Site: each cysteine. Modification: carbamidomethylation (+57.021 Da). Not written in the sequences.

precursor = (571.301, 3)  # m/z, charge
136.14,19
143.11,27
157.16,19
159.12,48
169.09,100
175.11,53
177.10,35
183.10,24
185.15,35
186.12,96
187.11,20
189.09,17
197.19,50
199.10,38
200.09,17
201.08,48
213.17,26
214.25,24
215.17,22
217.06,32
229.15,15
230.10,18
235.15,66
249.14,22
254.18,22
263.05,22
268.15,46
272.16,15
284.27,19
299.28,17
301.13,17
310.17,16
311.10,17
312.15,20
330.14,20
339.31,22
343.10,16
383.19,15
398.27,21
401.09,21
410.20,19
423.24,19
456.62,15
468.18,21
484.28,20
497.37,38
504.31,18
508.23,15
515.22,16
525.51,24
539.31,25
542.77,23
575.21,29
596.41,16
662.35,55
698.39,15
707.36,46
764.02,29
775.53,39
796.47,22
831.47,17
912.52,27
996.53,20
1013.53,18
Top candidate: GQLSELATHLSALSER, probability 99%
Mods: none | Chemical formula: C72H122N22O26 | Calculated mass: 1710.8901 Da | Explained intensity: 34% | Backbone bonds with an ion: 11 of 15 | Protein match: TRPM SLOG domain-containing protein (AB1Y20_002054, A0AB34J7U3)
Matched peaks:
136.14,19 ?
143.11,27 ?
157.16,19 y1-H2O
159.12,48 ?
169.09,100 b2-NH3
175.11,53 y1
177.10,35 ?
183.10,24 ?
185.15,35 ?
186.12,96 b2
187.11,20 ?
189.09,17 ?
197.19,50 ?
199.10,38 ?
200.09,17 ?
201.08,48 ?
213.17,26 ?
214.25,24 ?
215.17,22 ?
217.06,32 ?
229.15,15 ?
230.10,18 ?
235.15,66 ?
249.14,22 ?
254.18,22 ?
263.05,22 ?
268.15,46 ?
272.16,15 ?
284.27,19 ?
299.28,17 b3
301.13,17 ?
310.17,16 ?
311.10,17 ?
312.15,20 ?
330.14,20 ?
339.31,22 ?
343.10,16 ?
383.19,15 ?
398.27,21 ?
401.09,21 ?
410.20,19 ?
423.24,19 ?
456.62,15 ?
468.18,21 ?
484.28,20 ?
497.37,38 ?
504.31,18 y4
508.23,15 ?
515.22,16 b5
525.51,24 ?
539.31,25 ?
542.77,23 y10^2+
575.21,29 y5
596.41,16 ?
662.35,55 y6
698.39,15 ?
707.36,46 y13^2+
764.02,29 y14^2+
775.53,39 y7
796.47,22 ?
831.47,17 ?
912.52,27 y8
996.53,20 y9-NH3
1013.53,18 y9

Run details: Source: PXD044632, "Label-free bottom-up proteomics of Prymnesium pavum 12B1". The biological material was derived from Prymnesium parvum. Sample details: strain: 12B1; material: lyophilized cell pellet; extract: tryptic peptides (urea/SDS lysate). Cleavage enzyme: trypsin. Fragmentation by HCD; spectra measured on Orbitrap Fusion. Fragment masses are of low resolution, good to about 0.5 m/z.